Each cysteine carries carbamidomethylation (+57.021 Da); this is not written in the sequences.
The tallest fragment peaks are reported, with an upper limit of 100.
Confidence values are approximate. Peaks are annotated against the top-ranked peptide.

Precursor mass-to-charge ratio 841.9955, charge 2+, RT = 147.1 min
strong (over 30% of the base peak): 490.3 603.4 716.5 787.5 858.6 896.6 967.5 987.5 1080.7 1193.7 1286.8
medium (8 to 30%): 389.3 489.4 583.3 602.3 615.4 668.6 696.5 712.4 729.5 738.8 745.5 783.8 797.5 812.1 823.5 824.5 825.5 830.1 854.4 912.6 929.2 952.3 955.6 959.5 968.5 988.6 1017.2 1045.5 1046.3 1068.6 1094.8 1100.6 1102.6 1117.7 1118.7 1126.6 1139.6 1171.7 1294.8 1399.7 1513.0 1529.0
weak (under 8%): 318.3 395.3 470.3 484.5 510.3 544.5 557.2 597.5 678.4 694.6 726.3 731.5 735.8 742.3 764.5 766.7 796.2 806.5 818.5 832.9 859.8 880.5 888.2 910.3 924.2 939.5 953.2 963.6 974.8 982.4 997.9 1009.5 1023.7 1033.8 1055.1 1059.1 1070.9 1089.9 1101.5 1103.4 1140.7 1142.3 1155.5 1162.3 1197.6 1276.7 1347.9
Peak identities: 318.3 (y2), 389.3 (y3), 490.3 (y4), 603.4 (y5), 716.5 (y6), 787.5 (y7), 858.6 (y8), 987.5 (y9), 1100.6 (y10), 1171.7 (y11), 1286.8 (y12), 1513.0 (y14), 806.5 (y15++), 583.3 (b6), 696.5 (b7), 825.5 (b8), 896.6 (b9), 967.5 (b10), 1080.7 (b11), 1193.7 (b12), 1294.8 (b13), 1529.0 (b15), 678.4 (b7-H2O), 1347.9 (b14-H2O), 797.5 (a8 or y15-H2O++), 859.8 (y8 M+1), 968.5 (b10 M+1), 988.6 (y9 M+1), 1101.5 (y10 M+1)
Assignment: AVLIDAIEAALITAYK[+8.0142] [0.99]
Modified residues: a heavy SILAC label on K16 | Elemental formula: C72[13C]6H131N15[15N]2O23 | Cleavages seen: 14 of 15 | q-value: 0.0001 | Protein: Transcription termination/antitermination protein NusA (nusA, A0A0H3K8E2) | Residues: 22-37 | Organism: Staphylococcus aureus | Observed mass: 1681.976 Da

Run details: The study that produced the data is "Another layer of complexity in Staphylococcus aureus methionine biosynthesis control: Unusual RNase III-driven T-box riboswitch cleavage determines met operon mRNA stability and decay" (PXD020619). This one is from Staphylococcus aureus subsp. aureus str. Newman. The protein sample was treated with trypsin for digestion. Fragmentation type: CID. Low-resolution MS/MS; allow 0.5 m/z on fragment masses.